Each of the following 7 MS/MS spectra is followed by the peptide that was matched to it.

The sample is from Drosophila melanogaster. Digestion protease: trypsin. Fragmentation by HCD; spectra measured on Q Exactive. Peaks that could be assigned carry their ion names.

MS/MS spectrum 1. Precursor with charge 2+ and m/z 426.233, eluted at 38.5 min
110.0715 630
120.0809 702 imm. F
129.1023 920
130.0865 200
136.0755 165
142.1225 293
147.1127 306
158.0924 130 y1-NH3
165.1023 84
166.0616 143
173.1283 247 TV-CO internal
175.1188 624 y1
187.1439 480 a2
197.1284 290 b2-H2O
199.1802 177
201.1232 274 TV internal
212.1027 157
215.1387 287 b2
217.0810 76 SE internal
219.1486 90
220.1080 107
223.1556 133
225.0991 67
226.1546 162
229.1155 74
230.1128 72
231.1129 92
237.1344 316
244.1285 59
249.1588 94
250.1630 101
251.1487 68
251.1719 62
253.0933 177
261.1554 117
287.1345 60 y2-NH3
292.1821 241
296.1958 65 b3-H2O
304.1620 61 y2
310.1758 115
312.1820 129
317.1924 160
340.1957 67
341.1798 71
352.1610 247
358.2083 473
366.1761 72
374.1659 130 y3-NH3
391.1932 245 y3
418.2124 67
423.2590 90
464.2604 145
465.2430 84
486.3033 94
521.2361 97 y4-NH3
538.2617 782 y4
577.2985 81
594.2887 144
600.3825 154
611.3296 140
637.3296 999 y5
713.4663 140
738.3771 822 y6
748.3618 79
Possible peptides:
* ITVFSER, probability 0.99
PTMs: none | Elemental formula: C38H62N10O12 | Intensity explained: 45%

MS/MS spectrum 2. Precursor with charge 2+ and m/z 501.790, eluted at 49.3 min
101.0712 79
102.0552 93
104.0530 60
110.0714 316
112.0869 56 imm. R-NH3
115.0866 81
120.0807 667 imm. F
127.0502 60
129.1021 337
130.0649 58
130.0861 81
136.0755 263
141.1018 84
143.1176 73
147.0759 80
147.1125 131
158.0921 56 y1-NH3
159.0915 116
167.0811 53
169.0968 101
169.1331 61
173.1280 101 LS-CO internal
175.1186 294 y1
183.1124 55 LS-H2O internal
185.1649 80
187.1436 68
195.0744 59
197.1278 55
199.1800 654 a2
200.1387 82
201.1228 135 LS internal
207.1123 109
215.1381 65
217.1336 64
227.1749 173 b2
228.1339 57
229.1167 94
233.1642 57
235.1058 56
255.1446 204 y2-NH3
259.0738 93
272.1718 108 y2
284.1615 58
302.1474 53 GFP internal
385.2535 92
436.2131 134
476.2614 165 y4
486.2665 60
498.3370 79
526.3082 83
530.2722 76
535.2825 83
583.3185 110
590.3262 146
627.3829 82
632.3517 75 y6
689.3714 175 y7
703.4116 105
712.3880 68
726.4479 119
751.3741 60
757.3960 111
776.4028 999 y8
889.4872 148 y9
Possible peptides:
* ILSGGVGFPR, probability 0.99
PTMs: none | Elemental formula: C46H75N13O12 | Intensity explained: 48%

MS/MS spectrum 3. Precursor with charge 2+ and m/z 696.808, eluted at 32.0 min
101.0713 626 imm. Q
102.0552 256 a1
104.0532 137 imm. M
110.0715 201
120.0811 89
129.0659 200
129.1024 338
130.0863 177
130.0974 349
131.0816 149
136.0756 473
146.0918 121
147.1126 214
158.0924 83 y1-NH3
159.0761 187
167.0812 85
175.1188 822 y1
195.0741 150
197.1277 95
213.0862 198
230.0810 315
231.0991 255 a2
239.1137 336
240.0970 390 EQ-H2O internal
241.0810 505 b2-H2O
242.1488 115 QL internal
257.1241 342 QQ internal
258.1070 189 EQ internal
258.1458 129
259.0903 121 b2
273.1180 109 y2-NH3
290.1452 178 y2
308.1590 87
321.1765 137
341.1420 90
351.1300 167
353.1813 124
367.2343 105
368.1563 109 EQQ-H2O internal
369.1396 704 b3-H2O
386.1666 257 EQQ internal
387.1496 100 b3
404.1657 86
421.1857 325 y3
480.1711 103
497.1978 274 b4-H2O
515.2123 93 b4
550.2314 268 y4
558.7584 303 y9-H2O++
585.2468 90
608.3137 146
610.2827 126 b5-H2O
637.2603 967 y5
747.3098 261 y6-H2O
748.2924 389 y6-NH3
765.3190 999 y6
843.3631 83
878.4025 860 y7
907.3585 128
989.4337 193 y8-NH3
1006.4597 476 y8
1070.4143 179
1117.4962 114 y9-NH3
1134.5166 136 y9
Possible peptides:
* EEQQLQSEMDR, probability 0.99
PTMs: none | Elemental formula: C54H89N17O24S | Intensity explained: 68%

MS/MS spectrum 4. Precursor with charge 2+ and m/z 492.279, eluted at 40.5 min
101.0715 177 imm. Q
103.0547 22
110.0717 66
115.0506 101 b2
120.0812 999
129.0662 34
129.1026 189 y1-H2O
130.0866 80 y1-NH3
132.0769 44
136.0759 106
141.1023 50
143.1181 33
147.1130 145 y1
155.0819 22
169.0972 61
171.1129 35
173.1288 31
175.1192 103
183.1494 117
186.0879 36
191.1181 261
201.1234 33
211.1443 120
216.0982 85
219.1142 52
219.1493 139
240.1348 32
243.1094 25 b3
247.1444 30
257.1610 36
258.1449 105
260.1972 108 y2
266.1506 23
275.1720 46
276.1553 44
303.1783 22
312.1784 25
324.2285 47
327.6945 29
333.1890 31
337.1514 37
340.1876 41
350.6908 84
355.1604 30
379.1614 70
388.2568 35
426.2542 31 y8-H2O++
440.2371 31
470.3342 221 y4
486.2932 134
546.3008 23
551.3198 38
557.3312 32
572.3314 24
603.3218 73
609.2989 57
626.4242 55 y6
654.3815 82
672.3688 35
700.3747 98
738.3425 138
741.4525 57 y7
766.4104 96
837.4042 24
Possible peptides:
* GGQDGVPILK, probability 0.99
PTMs: none | Elemental formula: C43H74N12O14 | Intensity explained: 23%

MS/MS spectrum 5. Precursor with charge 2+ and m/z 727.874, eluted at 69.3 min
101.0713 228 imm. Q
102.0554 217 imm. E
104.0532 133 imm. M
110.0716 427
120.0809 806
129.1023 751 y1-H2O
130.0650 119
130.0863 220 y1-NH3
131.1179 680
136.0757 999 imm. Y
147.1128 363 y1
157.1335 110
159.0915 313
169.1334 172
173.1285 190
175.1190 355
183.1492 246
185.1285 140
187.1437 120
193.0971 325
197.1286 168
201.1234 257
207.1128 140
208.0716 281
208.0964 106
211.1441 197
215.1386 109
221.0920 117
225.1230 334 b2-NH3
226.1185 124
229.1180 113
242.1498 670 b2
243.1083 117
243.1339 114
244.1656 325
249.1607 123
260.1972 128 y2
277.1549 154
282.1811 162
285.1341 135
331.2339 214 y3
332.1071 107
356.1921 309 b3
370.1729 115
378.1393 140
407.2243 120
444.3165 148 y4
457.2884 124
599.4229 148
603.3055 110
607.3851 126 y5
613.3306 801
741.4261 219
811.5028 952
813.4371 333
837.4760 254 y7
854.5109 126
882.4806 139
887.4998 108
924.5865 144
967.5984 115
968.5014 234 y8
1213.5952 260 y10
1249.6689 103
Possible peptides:
* LQNMMTEYLALK, probability 0.99
PTMs: none | Elemental formula: C64H107N15O19S2 | Intensity explained: 34%

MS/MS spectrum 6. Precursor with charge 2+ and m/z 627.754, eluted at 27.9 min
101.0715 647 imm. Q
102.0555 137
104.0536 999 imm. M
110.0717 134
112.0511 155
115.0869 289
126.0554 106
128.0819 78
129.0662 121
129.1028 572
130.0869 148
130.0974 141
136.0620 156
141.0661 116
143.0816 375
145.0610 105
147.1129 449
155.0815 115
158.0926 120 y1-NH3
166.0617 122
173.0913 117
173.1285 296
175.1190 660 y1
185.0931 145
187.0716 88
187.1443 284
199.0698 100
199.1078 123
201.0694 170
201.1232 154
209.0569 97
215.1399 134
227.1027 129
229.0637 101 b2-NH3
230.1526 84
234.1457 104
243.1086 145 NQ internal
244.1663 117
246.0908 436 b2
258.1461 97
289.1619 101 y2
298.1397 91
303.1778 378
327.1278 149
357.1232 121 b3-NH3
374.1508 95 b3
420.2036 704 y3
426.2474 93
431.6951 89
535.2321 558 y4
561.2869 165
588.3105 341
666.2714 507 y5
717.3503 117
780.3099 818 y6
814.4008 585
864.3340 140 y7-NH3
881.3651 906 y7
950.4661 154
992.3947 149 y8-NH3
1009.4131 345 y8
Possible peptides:
* MNQTNMDMNR, probability 0.99
PTMs: none | Elemental formula: C46H79N17O18S3 | Intensity explained: 49%

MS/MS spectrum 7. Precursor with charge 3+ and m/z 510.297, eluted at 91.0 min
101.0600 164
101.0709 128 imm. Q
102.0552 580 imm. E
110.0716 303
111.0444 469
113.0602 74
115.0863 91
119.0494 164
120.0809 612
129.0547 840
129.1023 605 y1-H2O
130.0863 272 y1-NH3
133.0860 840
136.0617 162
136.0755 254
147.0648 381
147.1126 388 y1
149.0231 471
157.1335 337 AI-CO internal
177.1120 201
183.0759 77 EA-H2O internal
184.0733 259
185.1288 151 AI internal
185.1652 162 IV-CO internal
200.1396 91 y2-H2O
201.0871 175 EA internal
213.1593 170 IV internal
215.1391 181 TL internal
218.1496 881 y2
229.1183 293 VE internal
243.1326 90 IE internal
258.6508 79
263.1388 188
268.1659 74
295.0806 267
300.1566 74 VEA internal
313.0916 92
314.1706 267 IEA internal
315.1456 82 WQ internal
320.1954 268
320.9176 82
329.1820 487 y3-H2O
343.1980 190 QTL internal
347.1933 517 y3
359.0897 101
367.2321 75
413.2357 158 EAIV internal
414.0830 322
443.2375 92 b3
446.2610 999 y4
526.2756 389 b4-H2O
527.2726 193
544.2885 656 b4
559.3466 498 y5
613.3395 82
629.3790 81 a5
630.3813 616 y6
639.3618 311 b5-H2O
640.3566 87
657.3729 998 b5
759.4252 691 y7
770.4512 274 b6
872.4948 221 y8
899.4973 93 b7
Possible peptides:
* KWQTLIEAIVEAK, probability 0.99
PTMs: none | Elemental formula: C71H117N17O20 | Intensity explained: 63%